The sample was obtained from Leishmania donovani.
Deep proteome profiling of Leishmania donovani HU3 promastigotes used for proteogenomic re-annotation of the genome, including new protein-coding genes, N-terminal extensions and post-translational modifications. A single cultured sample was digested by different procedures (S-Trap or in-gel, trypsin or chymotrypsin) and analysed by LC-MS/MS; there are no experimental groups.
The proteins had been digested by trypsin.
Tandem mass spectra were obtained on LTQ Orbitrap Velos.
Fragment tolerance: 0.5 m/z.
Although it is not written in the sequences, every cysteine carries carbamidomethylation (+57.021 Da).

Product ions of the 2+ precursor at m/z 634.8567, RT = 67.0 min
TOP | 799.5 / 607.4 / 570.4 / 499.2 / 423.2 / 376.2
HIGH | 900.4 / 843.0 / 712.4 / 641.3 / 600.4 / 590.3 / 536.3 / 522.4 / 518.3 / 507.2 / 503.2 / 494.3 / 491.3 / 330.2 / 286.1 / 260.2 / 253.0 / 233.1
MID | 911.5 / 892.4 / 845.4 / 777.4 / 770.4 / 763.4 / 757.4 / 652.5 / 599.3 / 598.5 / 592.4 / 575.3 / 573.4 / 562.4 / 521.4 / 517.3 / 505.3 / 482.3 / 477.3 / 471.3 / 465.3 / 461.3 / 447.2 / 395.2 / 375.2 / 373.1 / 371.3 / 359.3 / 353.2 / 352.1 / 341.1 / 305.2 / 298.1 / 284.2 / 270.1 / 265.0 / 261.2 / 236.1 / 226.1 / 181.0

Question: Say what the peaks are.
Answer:
- y5, 499.2
- y6 +A, 570.4
- y7 +A, 641.3
- y8 +A, 712.4
- y9 +S, 799.5
- y10 +T, 900.4
- b3 +VPT, 298.1
- b9, 770.4
- y5-NH3, 482.3
- a3, 270.1
- a4, 341.1

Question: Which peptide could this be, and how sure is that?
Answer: VPTATSAAAPLGGR
Conf.: 99%
Also possible: n/a

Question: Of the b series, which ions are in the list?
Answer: b3 and b9.

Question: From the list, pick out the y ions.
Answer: y5, y6, y7, y8, y9 and y10.

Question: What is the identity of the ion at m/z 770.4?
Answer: m/z 770.4 = b9; the first 9 residues (VPTATSAAA), charge 1+.

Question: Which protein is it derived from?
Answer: Pumillio_protein_8_putative/GeneDB:LmjF.25.2360 (CGC20_26110, A0A504XJZ0), residues 547 to 560 (not unique: other genes encoding it, 2).